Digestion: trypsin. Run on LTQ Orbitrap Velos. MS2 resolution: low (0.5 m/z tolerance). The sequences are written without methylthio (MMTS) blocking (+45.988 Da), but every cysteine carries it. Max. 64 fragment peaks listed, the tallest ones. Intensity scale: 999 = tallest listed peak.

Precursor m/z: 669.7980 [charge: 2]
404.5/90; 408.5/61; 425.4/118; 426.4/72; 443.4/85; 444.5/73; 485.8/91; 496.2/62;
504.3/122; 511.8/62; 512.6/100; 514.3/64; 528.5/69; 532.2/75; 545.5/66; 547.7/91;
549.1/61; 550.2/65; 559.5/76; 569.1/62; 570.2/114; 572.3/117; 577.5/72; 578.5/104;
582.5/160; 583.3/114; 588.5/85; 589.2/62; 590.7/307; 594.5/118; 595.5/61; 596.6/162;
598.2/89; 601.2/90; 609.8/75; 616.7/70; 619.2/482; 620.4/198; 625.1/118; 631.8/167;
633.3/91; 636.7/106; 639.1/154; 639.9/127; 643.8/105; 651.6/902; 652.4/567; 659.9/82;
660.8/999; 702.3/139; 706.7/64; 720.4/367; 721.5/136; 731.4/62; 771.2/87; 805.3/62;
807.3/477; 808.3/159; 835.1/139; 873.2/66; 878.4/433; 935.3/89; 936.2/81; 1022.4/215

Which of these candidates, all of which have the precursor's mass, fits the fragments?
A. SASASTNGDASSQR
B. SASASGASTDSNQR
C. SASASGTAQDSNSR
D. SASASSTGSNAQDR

Choice B, SASASGASTDSNQR. Matched b and y ions by option: 8 for A, 13 for B, 10 for C and 6 for D.

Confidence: 99%
Explained peaks: y4 at 504.3, y10^2+ at 511.8, b7-18 at 514.3, b7 at 532.2, y12^2+ at 590.7, b8-18 or y5-18 at 601.2, y5 or b8 at 619.2, prec-18^2+ at 660.8, b9-18 or y6-18 at 702.3, y6 or b9 at 720.4, y7 at 807.3, y7 isotope at 808.3, y8 at 878.4, y9 at 935.3, y10 at 1022.4